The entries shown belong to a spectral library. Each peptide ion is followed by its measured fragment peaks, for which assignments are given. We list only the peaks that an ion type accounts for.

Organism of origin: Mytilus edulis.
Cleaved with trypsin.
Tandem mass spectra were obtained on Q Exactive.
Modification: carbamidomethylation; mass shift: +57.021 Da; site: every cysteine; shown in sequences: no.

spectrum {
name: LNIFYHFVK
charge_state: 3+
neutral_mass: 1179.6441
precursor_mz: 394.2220
No.,m/z,relative abundance,assignment
1,84.081,124,immonium K-NH3
2,86.097,999,immonium L/I
3,87.055,12,immonium N
4,110.071,174,immonium H
5,120.080,268,immonium F
6,129.102,100,y1-H2O
7,130.086,99,y1-NH3
8,136.075,90,immonium Y
9,147.112,128,y1
10,200.139,283,a2
11,211.106,59,b2-NH3
12,228.133,94,b2
13,246.181,40,y2
14,257.139,49,int. HF-CO
15,265.656,25,y4 2+
16,273.133,11,int. YH-CO
17,285.134,101,int. HF
18,301.128,89,int. YH
19,347.189,30,y5 2+
20,384.201,41,int. HFV
21,420.723,21,y6 2+
22,448.197,267,int. FYH
23,512.297,11,y4-H2O
24,530.307,112,y4
25,547.264,22,int. YHFV
26,595.262,76,int. FYHF
27,693.369,113,y5
28,840.437,138,y6
}
Estimated probability: 99%

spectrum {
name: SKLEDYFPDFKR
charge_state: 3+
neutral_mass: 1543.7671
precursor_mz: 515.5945
No.,m/z,relative abundance,assignment
1,120.080,748,immonium F
2,136.075,215,immonium Y
3,175.118,253,y1
4,185.091,127,int. PD-CO
5,199.107,139,b2-NH3
6,213.086,135,int. PD
7,215.138,86,int. LE-CO
8,216.133,89,b2
9,225.643,52,y3 2+
10,243.134,67,int. LE
11,245.075,36,int. ED
12,303.211,46,y2
13,311.207,43,b3-H2O
14,331.684,184,y5 2+
15,358.159,118,int. LED
16,360.153,35,int. FPD
17,408.138,39,int. EDY
18,433.253,51,y3-NH3
19,450.280,368,y3
20,458.254,56,b4
21,521.218,36,int. LEDY
22,548.281,45,y4-NH3
23,565.307,263,y4
24,573.284,95,b5
25,645.332,52,y5-NH3
26,662.359,999,y5
27,708.353,42,a6
28,718.343,58,b6-H2O
29,736.345,153,b6
30,809.427,118,y6
31,972.494,58,y7
32,1087.517,64,y8
}
Estimated probability: 98%

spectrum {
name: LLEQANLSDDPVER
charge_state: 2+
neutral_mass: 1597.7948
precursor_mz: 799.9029
No.,m/z,relative abundance,assignment
1,158.092,25,y1-NH3
2,175.118,241,y1
3,199.180,299,a2
4,227.174,165,b2
5,240.097,146,int. EQ-H2O
6,243.132,33,int. LE
7,258.107,39,int. EQ
8,299.171,39,int. ANL
9,356.218,43,b3
10,500.281,999,y4
11,555.320,35,b5
12,615.306,177,y5
13,730.330,56,y6
14,817.367,485,y7
15,930.440,237,y8
16,1044.502,316,y9
17,1115.518,354,y10
18,1243.588,70,y11
19,1372.624,147,y12
}
Estimated probability: 99%

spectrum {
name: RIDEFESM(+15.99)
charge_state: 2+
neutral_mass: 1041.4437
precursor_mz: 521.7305
No.,m/z,relative abundance,assignment
1,84.045,161,immonium E-H2O
2,86.097,999,immonium L/I
3,102.055,149,immonium E
4,120.081,177,immonium F
5,166.053,439,y1
6,189.087,142,y2-CH4SO
7,235.074,76,y2-H2O
8,253.085,270,y2
9,385.219,200,b3
10,514.261,297,b4
11,633.334,100,a5
12,661.329,184,b5
13,762.376,258,a6
14,790.371,312,b6
15,849.409,89,a7
16,859.394,60,b7-H2O
17,877.401,68,b7
}
Estimated probability: 99%